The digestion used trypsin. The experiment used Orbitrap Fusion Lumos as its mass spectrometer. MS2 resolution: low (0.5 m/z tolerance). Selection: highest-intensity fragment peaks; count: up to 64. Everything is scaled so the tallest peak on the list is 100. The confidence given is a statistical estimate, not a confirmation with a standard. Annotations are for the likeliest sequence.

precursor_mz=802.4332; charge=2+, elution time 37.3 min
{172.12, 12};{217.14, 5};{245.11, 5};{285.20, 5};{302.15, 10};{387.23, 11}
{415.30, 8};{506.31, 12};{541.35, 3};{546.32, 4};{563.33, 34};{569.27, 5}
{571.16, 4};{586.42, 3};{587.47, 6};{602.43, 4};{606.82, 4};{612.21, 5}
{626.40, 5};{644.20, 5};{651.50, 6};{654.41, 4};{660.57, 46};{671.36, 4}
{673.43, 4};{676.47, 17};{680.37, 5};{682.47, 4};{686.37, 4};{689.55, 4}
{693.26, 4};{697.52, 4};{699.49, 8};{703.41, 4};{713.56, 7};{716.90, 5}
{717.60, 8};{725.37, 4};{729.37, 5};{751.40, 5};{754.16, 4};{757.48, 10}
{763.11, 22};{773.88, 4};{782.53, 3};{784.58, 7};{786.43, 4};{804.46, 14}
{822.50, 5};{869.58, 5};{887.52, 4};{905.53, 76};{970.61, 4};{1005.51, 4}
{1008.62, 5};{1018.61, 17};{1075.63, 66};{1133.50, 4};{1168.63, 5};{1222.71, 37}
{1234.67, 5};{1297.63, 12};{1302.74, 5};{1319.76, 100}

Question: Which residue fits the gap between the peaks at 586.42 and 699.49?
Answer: gap=113.07; residue=leucine or isoleucine (L/I); residue mass=113.08

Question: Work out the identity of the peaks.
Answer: y12 1319.76, y8 905.53, y10 1075.63, y12^2 660.57, y11 1222.71, y5 563.33, y9 1018.61, y6 676.47, y7 804.46, b2 172.12, y4 506.31, b7 699.49, b6-NH3 569.27, y13^2 716.90, b3 285.20, y12-NH3 1302.74, b7-NH3 682.47, y5-NH3 546.32, y7-H2O 786.43, y8-H2O 887.52, b6 586.42, b8-H2O 782.53

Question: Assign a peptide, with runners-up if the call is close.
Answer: GNLPFGITQIGPAYR - confident, 99%

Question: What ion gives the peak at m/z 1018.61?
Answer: You are looking at y9 at m/z 1018.61, which corresponds to the last 9 residues (ITQIGPAYR), charge 1+.

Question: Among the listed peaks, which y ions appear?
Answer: y4, y5, y6, y7, y8, y9, y10, y11, y12 and y13.

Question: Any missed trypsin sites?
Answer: There are none.